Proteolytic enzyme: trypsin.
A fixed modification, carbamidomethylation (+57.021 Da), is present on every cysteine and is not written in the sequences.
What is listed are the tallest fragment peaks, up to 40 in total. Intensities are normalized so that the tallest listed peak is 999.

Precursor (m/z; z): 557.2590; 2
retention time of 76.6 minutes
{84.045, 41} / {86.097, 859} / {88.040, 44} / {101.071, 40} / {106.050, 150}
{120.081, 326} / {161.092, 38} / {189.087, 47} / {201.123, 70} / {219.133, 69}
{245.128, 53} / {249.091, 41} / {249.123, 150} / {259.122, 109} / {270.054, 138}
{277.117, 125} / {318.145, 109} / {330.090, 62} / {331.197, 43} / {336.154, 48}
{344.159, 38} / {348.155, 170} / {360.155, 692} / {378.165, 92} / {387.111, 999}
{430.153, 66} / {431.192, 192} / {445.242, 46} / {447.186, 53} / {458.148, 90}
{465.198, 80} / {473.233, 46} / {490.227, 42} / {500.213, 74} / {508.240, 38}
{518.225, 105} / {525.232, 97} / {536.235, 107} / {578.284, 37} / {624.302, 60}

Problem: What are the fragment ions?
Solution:
y1 +S	106.050
y2 +I	219.133
y5 +PFD	578.284
b2 +ST	189.087
b3 +F	336.154
b4 +E	465.198
b5 +A	536.235
y1-H2O	88.040
y2-H2O	201.123
b3-H2O	318.145
b4-H2O	447.186
b5-H2O	518.225
a2	161.092
a5	508.240
int(FEA)	348.155
int(PFD)	360.155
int(TFE)	378.165
int(APFD)	431.192
Imm-E-H2O	84.045
Imm-L/I	86.097
Imm-F	120.081

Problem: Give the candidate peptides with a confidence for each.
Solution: STFEAPFDIS - 0.99

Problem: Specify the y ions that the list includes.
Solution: y1, y2 and y5.

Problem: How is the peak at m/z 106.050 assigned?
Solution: mz=106.050; ion=y1; description=the last residue (S), charge 1+

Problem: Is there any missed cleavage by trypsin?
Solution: No.

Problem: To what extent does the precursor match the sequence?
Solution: Error in ppm: +0.8 (calculated m/z 557.2586).